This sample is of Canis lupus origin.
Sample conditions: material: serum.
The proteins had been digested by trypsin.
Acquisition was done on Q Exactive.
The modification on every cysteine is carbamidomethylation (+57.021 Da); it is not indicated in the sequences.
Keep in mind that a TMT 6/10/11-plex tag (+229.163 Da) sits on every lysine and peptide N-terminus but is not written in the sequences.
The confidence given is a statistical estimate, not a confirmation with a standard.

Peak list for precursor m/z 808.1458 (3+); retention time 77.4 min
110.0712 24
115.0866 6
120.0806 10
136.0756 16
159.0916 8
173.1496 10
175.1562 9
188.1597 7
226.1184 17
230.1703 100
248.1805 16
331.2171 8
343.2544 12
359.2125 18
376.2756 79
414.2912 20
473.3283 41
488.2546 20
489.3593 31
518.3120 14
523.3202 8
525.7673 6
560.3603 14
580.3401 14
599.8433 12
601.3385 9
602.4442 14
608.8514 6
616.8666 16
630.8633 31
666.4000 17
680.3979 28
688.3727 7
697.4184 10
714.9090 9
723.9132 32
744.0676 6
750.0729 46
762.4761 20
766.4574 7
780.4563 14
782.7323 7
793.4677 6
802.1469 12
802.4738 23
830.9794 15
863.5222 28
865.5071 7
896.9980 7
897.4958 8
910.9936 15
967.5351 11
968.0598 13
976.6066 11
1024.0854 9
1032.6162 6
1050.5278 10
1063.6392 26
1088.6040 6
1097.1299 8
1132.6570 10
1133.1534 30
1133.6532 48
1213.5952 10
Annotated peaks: y1 +K = 376.2756 | y2 +I = 489.3593 | y3 +L = 602.4442 | y4 +C = 762.4761 | y5 +T = 863.5222 | y6 +L = 976.6066 | y7 +S = 1063.6392 | y14++ = 1032.6162 | b1 +E = 359.2125 | b2 +E = 488.2546 | b3 +L = 601.3385 | b4 +S = 688.3727 | b5++ +K = 523.3202 | b6++ +N = 580.3401 | b7++ +T = 630.8633 | b8++ +V = 680.3979 | b9++ +S = 723.9132 | b10++ +L = 780.4563 | b11++ +T = 830.9794 | b12++ +C = 910.9936 | b13++ +L = 967.5351 | b14++ +I = 1024.0854 | b9-H2O++ = 714.9090 | a1 = 331.2171 | parent-H2O+++ = 802.1469 | parent-NH3+++ = 802.4738 | intact tag = 230.1703
Plausible peptides:
1. EELSKNTVSLTCLIK: 0.99
PTMs: only the fixed ones
Calculated monoisotopic mass: 2421.4121 Da
Matched intensity: 54%
Measured neutral mass: 2421.416 Da